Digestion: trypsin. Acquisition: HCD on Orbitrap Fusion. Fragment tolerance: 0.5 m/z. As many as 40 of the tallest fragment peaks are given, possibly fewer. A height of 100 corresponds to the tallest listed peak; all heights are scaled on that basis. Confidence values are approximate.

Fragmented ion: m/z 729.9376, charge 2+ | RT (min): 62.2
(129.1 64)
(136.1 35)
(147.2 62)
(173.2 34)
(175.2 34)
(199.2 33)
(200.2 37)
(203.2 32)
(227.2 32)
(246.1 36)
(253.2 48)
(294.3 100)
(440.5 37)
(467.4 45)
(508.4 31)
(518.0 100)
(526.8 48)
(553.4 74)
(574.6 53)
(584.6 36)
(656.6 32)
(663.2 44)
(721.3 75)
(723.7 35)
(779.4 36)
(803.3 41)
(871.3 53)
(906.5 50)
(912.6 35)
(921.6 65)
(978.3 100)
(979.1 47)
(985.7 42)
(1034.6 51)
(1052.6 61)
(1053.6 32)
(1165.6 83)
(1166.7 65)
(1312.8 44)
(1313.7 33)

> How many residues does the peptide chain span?
13 residues.

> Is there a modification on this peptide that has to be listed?
The answer is no.

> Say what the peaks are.
- 129.1: y1-H2O
- 147.2: y1
- 253.2: b2-NH3
- 294.3: y2
- 508.4: y4
- 553.4: b5
- 721.3: prec-H2O²⁺
- 779.4: b7
- 906.5: y8
- 1034.6: b10-H2O
- 1052.6: b10
- 1053.6: b10 13C
- 1165.6: b11
- 1166.7: b11 13C
- 1312.8: b12
- 1313.7: b12 13C

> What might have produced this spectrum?
IRGIIPETATLFK
Estimated confidence: 0.99